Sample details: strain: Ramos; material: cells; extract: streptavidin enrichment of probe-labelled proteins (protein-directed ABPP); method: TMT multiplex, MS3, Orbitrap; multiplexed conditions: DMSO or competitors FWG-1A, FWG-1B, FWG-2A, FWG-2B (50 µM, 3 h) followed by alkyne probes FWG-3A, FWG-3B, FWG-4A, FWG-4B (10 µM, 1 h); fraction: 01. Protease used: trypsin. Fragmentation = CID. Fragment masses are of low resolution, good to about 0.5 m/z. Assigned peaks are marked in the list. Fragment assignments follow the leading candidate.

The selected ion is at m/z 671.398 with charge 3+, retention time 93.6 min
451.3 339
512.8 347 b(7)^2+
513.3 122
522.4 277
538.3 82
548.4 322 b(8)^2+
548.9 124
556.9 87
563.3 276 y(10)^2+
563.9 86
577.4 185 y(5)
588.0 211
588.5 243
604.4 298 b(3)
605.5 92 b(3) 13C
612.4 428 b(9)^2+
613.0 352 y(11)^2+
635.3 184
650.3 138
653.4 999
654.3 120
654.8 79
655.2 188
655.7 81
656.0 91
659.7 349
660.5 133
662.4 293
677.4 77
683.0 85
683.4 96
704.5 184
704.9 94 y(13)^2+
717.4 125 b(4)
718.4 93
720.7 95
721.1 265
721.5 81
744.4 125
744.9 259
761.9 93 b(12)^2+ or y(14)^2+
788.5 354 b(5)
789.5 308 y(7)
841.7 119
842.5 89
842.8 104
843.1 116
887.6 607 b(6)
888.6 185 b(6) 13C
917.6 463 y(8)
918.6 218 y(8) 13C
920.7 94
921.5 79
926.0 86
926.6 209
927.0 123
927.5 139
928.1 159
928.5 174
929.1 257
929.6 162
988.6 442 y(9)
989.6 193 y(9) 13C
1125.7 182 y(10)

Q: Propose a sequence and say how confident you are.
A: (tmtpro)-GELLAVHAQIVSTLTR - almost certain, 99%